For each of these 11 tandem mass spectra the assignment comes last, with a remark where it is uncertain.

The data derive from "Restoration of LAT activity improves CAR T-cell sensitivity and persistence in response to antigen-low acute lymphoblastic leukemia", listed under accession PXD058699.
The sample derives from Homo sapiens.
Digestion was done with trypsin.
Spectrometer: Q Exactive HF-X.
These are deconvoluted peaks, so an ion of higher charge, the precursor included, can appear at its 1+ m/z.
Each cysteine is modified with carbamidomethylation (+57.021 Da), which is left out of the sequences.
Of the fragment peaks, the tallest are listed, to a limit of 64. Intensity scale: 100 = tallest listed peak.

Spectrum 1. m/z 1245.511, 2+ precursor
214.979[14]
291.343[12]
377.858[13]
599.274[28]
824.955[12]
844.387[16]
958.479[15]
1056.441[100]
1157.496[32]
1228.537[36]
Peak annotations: {"599.274": "y5", "844.387": "y8", "958.479": "y10-H3PO4", "1056.441": "y10", "1157.496": "y11", "1228.537": "y12"}
First choice: SASSYS(+79.97)DIEEIATPDSSAPSS(+79.97)PK(+4.03)
Match probability: 10%
Also possible: SASS(+79.97)YSDIEEIATPDSSAPSS(+79.97)PK(+4.03) (prob. 10%); SAS(+79.97)SYSDIEEIATPDSSAPSS(+79.97)PK(+4.03) (prob. 10%); SASSY(+79.97)SDIEEIATPDSSAPSS(+79.97)PK(+4.03) (prob. 10%); something else (prob. 60%)
The site of the modification is ambiguous.

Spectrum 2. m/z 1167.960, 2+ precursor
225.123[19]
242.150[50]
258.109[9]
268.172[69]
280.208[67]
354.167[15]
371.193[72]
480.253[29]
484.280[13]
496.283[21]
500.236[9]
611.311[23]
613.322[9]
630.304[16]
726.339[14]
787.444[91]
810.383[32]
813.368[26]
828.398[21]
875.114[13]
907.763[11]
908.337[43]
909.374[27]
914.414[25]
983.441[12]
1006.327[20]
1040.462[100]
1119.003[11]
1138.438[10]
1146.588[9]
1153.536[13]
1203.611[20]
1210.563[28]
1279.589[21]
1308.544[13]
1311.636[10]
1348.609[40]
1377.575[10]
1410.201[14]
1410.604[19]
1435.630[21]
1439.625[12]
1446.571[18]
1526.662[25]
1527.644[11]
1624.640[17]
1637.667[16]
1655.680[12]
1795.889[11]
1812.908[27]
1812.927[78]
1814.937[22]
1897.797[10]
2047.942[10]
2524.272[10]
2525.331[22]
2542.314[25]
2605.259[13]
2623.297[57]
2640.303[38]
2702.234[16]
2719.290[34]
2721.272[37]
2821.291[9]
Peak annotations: {"225.123": "b2-NH3", "242.150": "b2", "280.208": "y2", "354.167": "b3-NH3", "371.193": "b3", "484.280": "b4", "496.283": "y4", "500.236": "int QELE", "611.311": "y5", "613.322": "b5", "726.339": "y6", "813.368": "y7", "914.414": "y8", "983.441": "y9-H3PO4", "1040.462": "y10-H3PO4", "1138.438": "y10", "1153.536": "y11-H3PO4", "1210.563": "y12-H3PO4", "1308.544": "y12", "1377.575": "y13-H3PO4", "1624.640": "y15-H3PO4"}
First choice: LQELESCS(+79.97)GLGS(+79.97)TSDDTDVR(+6.02)
Match probability: 55%
Also possible: LQELES(+79.97)CSGLGS(+79.97)TSDDTDVR(+6.02) (prob. 40%)
The site of the modification is ambiguous.

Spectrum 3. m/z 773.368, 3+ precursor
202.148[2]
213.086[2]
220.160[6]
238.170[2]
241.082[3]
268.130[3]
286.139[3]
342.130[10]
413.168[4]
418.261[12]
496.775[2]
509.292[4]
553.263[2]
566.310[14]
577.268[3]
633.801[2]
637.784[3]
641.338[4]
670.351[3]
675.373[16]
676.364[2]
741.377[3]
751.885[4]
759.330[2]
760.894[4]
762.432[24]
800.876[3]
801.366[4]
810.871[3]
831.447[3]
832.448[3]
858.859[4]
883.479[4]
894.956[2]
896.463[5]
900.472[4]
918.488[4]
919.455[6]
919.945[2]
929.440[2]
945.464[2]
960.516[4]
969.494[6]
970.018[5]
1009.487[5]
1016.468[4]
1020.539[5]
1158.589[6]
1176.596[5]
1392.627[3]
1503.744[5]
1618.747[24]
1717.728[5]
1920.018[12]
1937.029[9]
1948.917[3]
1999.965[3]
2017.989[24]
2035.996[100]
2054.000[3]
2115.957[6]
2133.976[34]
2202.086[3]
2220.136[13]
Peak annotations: {"220.160": "y2-H2O", "238.170": "y2", "268.130": "int PTS-H2O", "286.139": "int PTS", "418.261": "int PTSK(+4.03)", "509.292": "y5", "566.310": "y6", "577.268": "y11++", "633.801": "y12++", "762.432": "y8", "831.447": "y9-H3PO4", "858.859": "y16++", "918.488": "y10-H3PO4", "919.455": "y18-H3PO4++", "929.440": "y9", "1016.468": "y10", "1392.627": "y14-H3PO4", "1618.747": "y16-H3PO4", "2035.996": "y20-H3PO4", "2115.957": "y20-H2O", "2133.976": "y20"}
First choice: ALPTSK(+4.03)PEGS(+79.97)LHSS(+79.97)PVGPSSSK(+4.03)
Match probability: 95%
Backbone bonds with an ion: 10 of 21

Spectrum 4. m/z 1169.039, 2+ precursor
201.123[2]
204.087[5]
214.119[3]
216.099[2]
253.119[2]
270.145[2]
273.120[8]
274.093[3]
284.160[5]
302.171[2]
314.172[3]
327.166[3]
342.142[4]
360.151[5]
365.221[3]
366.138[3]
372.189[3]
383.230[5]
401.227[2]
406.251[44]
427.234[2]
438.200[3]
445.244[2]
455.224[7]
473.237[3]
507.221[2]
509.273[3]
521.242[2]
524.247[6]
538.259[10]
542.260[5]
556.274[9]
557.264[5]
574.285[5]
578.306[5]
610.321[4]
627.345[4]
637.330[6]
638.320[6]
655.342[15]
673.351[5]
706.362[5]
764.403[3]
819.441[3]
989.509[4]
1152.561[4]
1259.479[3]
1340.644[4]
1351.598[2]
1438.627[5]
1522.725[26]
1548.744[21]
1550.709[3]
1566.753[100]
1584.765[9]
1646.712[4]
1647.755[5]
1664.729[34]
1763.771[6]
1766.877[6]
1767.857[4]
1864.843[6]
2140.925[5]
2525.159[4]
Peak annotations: {"201.123": "int SL", "216.099": "int QS", "273.120": "b3", "284.160": "int SLT-H2O", "302.171": "int SLT", "342.142": "b4-H2O", "360.151": "b4", "406.251": "y3", "445.244": "a5", "455.224": "b5-H2O", "473.237": "b5", "556.274": "b6-H2O", "557.264": "b6-NH3", "574.285": "b6", "578.306": "y5", "655.342": "b7-H2O", "673.351": "b7", "706.362": "y6", "819.441": "y7", "989.509": "y9-H3PO4", "1152.561": "y10-H3PO4", "1340.644": "y12-H3PO4", "1351.598": "y11", "1438.627": "y12", "1566.753": "y14-H3PO4", "1646.712": "y14-H2O", "1664.729": "y14", "1766.877": "y16-H3PO4", "1864.843": "y16"}
First choice: SGQSLTVPESTYTS(+79.97)IQGDPQR(+6.02)
Match probability: 65%
Also possible: SGQSLTVPESTYT(+79.97)SIQGDPQR(+6.02) (prob. 30%)
The site of the modification is ambiguous.

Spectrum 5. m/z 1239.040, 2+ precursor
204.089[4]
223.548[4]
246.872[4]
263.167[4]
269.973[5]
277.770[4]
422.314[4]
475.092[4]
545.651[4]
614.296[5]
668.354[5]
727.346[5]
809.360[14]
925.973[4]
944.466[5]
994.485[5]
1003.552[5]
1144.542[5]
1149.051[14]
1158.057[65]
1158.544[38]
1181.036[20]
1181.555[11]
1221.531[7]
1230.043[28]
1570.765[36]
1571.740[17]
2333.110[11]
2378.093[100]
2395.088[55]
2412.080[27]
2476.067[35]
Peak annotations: {"668.354": "y5", "809.360": "b7-H3PO4", "944.466": "y7", "994.485": "y17-H3PO4++", "1144.542": "y9", "1230.043": "prec-H2O++", "1570.765": "y13"}
First choice: EM(+15.99)DTAR(+6.02)T(+79.97)PLSEAEFEEIMNR(+6.02)
Match probability: 80%
Also possible: EM(+15.99)DT(+79.97)AR(+6.02)TPLSEAEFEEIMNR(+6.02) (prob. 5%)
The site of the modification is ambiguous.

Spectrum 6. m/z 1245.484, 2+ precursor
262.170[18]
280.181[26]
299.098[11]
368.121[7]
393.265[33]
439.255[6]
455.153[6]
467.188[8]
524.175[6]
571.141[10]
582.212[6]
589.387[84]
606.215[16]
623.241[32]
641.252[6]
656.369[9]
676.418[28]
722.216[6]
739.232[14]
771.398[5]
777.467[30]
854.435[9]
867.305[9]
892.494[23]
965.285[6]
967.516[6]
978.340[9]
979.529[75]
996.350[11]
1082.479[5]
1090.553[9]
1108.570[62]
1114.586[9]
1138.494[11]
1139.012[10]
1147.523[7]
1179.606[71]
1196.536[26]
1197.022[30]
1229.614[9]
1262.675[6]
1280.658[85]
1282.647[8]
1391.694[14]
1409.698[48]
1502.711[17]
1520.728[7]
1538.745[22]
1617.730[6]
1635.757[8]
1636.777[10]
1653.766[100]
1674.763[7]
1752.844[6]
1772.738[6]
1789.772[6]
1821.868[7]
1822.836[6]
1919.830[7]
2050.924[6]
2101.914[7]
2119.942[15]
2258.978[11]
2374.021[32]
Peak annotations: {"262.170": "y2-H2O", "280.181": "y2", "393.265": "y3", "439.255": "int PVLE", "571.141": "b5", "589.387": "y5", "676.418": "y6", "739.232": "b7-H3PO4", "777.467": "y7", "892.494": "y8", "979.529": "y9", "1090.553": "y10-H2O", "1108.570": "y10", "1179.606": "y11", "1280.658": "y12", "1391.694": "y13-H2O", "1409.698": "y13", "1520.728": "y14-H2O", "1538.745": "y14", "1635.757": "y15-H2O", "1653.766": "y15", "1752.844": "y16", "1821.868": "y17-H3PO4", "1919.830": "y17", "2050.924": "y19-H3PO4"}
First choice: SS(+79.97)SNDS(+79.97)VDEETAESDTSPVLEK(+4.03)
Match probability: 45%
Also possible: SSS(+79.97)NDS(+79.97)VDEETAESDTSPVLEK(+4.03) (prob. 40%); S(+79.97)SSNDS(+79.97)VDEETAESDTSPVLEK(+4.03) (prob. 10%)
The site of the modification is ambiguous.

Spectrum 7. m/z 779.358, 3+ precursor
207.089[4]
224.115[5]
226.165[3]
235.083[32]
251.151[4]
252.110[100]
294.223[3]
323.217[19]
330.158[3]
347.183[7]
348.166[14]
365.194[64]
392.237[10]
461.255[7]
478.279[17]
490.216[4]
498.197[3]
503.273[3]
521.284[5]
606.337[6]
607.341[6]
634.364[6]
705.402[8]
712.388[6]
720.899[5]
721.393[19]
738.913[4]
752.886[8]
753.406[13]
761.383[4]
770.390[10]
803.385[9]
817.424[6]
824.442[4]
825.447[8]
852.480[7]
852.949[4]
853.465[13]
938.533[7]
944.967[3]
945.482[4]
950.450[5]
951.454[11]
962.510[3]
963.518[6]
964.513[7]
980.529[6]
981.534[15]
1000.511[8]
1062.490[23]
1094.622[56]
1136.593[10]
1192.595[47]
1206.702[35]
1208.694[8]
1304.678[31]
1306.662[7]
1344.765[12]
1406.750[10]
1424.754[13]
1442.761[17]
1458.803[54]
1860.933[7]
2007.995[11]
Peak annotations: {"294.223": "y2", "720.899": "y13-CH4SO++", "752.886": "y13++", "817.424": "y14++", "852.949": "y15++", "1000.511": "y8", "1860.933": "y17-H3PO4", "2007.995": "y18-H3PO4"}
First choice: ETFS(+79.97)SAEGTVDK(+4.03)DTTIM(+15.99)ELR(+6.02)
Match probability: 25%
Also possible: ETFSS(+79.97)AEGTVDK(+4.03)DTTIM(+15.99)ELR(+6.02) (prob. 10%); ET(+79.97)FSSAEGTVDK(+4.03)DTTIM(+15.99)ELR(+6.02) (prob. 5%); something else (prob. 60%)
The site of the modification is ambiguous.

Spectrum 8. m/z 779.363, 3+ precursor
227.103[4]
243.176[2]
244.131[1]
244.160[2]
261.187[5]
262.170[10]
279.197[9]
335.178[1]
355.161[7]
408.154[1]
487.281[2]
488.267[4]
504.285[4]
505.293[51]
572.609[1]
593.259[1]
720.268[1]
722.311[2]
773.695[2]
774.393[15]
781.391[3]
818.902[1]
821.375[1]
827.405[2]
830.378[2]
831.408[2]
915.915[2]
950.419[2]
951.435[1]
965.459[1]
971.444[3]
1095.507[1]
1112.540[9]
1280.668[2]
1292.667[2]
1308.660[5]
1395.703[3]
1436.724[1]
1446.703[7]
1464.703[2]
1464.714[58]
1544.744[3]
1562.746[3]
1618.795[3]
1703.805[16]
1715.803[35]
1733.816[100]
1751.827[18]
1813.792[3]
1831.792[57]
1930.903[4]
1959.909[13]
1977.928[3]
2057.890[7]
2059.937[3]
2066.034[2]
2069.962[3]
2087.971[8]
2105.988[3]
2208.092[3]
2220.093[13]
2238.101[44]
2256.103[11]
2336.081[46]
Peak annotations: {"227.103": "int PE", "261.187": "y2-H2O", "262.170": "y2-NH3", "279.197": "y2", "335.178": "b3", "355.161": "int PEQ", "487.281": "y4-H2O", "488.267": "y4-NH3", "505.293": "y4", "593.259": "b5", "722.311": "b6", "773.695": "prec-NH3+++", "774.393": "y7", "781.391": "b14-H3PO4++", "821.375": "b7", "830.378": "b14++", "950.419": "b8", "1095.507": "b9-NH3", "1112.540": "b9", "1280.668": "a11", "1308.660": "b11", "1395.703": "b12", "1464.714": "b13-H3PO4", "1618.795": "b15-H3PO4", "1733.816": "b16-H3PO4", "1813.792": "b16-H2O", "1831.792": "b16", "1959.909": "b18-H3PO4", "2057.890": "b18", "2087.971": "b19-H3PO4", "2336.081": "prec"}
First choice: GDR(+6.02)EEEVER(+6.02)PVSS(+79.97)PGDPEQK(+4.03)
Match probability: 90%
Also possible: GDR(+6.02)EEEVER(+6.02)PVS(+79.97)SPGDPEQK(+4.03) (prob. 10%)
The site of the modification is ambiguous.
Backbone bonds with an ion: 12 of 19

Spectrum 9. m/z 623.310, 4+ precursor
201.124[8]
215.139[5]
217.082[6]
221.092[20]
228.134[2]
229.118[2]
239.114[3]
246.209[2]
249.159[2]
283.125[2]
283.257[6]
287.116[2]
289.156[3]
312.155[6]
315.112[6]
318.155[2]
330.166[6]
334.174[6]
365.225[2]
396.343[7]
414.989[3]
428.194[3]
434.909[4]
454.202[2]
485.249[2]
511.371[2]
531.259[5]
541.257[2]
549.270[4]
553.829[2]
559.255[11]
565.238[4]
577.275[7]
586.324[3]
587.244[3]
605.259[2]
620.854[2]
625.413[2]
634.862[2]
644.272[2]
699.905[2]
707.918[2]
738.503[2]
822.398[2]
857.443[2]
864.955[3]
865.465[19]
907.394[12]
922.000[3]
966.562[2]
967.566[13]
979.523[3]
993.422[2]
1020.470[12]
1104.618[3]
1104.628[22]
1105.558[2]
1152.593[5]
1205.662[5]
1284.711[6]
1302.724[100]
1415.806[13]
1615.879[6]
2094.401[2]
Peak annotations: {"201.124": "int DL-CO", "215.139": "int LT", "217.082": "int TD", "221.092": "b2", "228.134": "int LN", "229.118": "int DL", "239.114": "int TH", "246.209": "int IK(+4.03)", "283.257": "y2", "312.155": "int LTD-H2O", "330.166": "int LTD", "334.174": "b3", "396.343": "y3", "434.909": "y12+++", "511.371": "y4", "565.238": "int PTHGGD", "625.413": "y5", "699.905": "y13-NH3++", "738.503": "y6", "857.443": "y15++", "865.465": "y16-H3PO4++", "922.000": "y17-H3PO4++", "967.566": "y9", "979.523": "y18-H3PO4++", "1104.628": "y10", "1205.662": "y11", "1284.711": "y12-H2O", "1302.724": "y12", "1415.806": "y13", "1615.879": "y15-H3PO4"}
First choice: GYLTDLNS(+79.97)MIPTHGGDINDIK(+4.03)K(+4.03)
Match probability: 99%
Backbone bonds with an ion: 13 of 21

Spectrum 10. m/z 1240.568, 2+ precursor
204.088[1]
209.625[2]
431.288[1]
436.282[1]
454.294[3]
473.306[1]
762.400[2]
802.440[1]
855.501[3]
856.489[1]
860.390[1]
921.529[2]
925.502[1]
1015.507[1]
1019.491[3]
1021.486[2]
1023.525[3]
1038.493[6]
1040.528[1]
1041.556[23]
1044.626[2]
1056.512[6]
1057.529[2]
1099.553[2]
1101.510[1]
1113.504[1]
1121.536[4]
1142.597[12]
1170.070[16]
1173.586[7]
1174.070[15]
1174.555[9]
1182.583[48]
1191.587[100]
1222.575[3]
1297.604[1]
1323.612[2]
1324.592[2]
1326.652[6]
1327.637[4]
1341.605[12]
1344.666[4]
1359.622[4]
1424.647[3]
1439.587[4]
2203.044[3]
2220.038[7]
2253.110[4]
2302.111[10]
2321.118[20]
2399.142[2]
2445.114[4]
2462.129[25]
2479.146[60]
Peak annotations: {"431.288": "y3", "436.282": "b3-H2O", "454.294": "b3", "855.501": "y7", "1038.493": "b8-H2O", "1041.556": "y9", "1056.512": "b8", "1101.510": "b19-H3PO4++", "1191.587": "prec-H3PO4++", "1326.652": "y12-H3PO4", "1341.605": "b11-H3PO4", "1439.587": "b11", "2253.110": "y19-H3PO4"}
First choice: ER(+6.02)R(+6.02)EEQTDTS(+79.97)DGESVTHHIR(+6.02)
Match probability: 40%
Also possible: ER(+6.02)R(+6.02)EEQTDT(+79.97)SDGESVTHHIR(+6.02) (prob. 25%); ER(+6.02)R(+6.02)EEQT(+79.97)DTSDGESVTHHIR(+6.02) (prob. 20%); something else (prob. 15%)
The site of the modification is ambiguous.

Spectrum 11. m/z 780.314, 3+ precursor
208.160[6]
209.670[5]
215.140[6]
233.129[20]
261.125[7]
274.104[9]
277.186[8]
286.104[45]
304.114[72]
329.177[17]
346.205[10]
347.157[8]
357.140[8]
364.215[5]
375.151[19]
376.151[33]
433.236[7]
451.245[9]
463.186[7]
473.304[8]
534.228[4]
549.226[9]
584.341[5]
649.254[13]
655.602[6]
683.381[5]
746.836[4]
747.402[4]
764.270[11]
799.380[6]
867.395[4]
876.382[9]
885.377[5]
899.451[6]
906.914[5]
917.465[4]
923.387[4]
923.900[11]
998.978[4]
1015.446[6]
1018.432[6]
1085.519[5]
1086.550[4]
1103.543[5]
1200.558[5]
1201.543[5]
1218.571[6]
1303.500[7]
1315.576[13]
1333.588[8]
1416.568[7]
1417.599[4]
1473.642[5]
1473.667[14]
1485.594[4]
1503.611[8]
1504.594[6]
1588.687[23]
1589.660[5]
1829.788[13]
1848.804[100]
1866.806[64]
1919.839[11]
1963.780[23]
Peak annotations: {"208.160": "y2", "274.104": "int SDA", "277.186": "y3-H3PO4", "286.104": "b3-H2O", "304.114": "b3", "347.157": "a4", "357.140": "b4-H2O", "364.215": "y4-H3PO4", "375.151": "b4", "376.151": "int PYD", "451.245": "y5-H3PO4", "463.186": "int PYDS", "549.226": "y5", "649.254": "int PYDSAD", "799.380": "y7", "885.377": "y16-H3PO4++", "917.465": "y9-H3PO4", "1015.446": "y9", "1018.432": "y18++", "1103.543": "y10-H3PO4", "1201.543": "y10", "1218.571": "y11-H3PO4", "1333.588": "y12-H3PO4", "1485.594": "y13-NH3", "1589.660": "y14", "1866.806": "y17-H3PO4"}
First choice: TSDAPYDSADDWSEHISSS(+79.97)GK(+4.03)
Match probability: 80%
Also possible: TSDAPYDSADDWSEHISS(+79.97)SGK(+4.03) (prob. 15%)
The site of the modification is ambiguous.